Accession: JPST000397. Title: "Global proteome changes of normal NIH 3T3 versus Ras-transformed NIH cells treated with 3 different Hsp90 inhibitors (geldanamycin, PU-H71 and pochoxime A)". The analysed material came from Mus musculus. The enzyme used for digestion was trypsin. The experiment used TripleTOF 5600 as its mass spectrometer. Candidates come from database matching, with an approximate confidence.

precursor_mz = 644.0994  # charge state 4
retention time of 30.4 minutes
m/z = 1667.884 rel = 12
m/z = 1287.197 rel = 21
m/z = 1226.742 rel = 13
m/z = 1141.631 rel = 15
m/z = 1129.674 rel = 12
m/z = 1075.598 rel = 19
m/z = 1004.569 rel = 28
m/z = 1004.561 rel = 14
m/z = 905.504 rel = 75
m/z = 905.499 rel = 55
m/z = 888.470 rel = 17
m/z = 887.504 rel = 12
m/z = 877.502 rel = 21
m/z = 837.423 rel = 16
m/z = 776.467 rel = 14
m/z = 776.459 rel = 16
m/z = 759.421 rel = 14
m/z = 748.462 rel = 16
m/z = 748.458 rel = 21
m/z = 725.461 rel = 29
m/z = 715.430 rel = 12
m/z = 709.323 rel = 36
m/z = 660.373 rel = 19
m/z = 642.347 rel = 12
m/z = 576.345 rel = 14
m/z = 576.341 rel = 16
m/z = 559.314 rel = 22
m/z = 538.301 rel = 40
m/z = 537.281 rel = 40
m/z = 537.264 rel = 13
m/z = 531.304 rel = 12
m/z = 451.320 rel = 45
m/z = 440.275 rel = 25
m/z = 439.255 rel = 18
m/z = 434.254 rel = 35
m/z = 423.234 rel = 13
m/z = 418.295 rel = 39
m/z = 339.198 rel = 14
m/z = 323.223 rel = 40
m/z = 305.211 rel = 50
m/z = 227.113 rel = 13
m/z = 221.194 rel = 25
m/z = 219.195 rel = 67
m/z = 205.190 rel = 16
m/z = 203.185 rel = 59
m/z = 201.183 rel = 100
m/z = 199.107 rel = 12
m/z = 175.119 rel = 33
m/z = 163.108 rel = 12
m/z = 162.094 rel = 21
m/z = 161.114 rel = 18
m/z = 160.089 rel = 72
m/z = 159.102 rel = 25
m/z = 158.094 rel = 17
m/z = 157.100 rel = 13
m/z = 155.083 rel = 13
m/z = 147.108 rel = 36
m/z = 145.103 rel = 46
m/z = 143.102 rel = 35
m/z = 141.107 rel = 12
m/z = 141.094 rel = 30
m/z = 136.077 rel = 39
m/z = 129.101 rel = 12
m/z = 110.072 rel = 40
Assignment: [iTRAQ8plex]-RDTVEVALEDK[iTRAQ8plex]GDNTFR
ID confidence: confident
Competing matches: -
Molecular formula: C96[13C]14H181N31[15N]2O37
Bond coverage: 11 of 16
Species: Mus musculus
Measured neutral mass: 2572.368 Da
Marked peaks:
| m/z | ion |
|---|---|
| 158.094 | y1-NH3 |
| 175.119 | y1 |
| 305.211 | intact tag |
| 339.198 | b3^2 |
| 423.234 | y3 |
| 537.281 | y4 |
| 538.301 | b7^2 |
| 559.314 | b2-NH3 |
| 576.341 | b2 |
| 709.323 | y6 |
| 748.462 | a4 |
| 759.421 | b4-NH3 |
| 776.459 | b4 |
| 877.502 | a5 |
| 888.470 | b5-NH3 |
| 905.499 | b5 |
| 1004.569 | b6 |
| 1075.598 | b7 |
| 1141.631 | y7 |
| 1287.197 | parent^2 |